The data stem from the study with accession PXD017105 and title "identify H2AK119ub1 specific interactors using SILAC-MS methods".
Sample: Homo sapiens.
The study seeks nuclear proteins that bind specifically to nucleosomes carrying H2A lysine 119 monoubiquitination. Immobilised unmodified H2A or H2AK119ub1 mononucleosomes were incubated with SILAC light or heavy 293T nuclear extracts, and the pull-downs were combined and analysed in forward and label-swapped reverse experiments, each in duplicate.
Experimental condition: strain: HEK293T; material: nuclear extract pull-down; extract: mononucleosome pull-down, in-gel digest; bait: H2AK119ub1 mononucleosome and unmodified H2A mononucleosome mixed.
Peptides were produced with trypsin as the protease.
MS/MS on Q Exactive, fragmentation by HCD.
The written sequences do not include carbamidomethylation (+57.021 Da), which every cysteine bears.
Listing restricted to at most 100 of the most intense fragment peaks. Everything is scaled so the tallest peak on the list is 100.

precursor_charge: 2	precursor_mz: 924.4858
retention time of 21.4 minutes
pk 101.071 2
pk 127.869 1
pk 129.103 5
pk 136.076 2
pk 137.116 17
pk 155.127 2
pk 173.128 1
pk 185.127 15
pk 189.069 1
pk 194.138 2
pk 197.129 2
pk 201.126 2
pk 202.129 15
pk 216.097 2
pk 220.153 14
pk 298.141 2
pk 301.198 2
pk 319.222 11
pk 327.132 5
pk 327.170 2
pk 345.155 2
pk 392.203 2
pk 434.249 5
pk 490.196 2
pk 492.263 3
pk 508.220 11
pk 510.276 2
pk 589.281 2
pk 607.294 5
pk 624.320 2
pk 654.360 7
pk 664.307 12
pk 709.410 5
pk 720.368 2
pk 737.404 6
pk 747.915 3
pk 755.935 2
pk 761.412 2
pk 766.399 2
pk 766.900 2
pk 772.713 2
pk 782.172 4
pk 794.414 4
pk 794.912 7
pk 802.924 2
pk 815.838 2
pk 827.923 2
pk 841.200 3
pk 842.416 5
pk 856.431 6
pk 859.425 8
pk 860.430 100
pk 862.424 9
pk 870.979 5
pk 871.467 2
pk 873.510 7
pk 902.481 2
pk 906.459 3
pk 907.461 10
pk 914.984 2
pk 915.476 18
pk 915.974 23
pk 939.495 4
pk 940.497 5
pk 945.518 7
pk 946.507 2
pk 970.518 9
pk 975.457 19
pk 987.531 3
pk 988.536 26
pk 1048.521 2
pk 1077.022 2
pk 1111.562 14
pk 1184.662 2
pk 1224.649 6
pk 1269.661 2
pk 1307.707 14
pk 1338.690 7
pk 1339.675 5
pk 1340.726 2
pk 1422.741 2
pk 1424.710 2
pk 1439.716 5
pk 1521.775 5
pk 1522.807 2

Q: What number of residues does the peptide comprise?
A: Residues: 16.

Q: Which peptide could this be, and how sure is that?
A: K[Label:13C(6)15N(2)]GSQTNLK[Label:13C(6)15N(2)]DPVGVYCR[Label:13C(6)15N(4)]
P(correct): 99%

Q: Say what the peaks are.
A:
mz,ion
860.43,y7
988.54,b9
915.97,prec-NH3^2
975.46,y8
915.48,prec-H2O^2
185.13,y1
1111.56,y9
664.31,y5
508.22,y3
970.52,b9-H2O
1338.69,y11
873.51,b8
1224.65,y10
737.40,b7
856.43,y15^2
709.41,a7
607.29,y4
1439.72,y12
492.26,b5-H2O
136.08,immonium Y
589.28,y4-H2O
392.20,b4-NH3
101.07,immonium Q
1184.66,b11
624.32,b6
216.10,internal SQ
827.92,y14^2
1422.74,y12-NH3
345.16,y2
720.37,y12^2
1340.73,b13
510.28,b5
194.14,b2
197.13,internal PV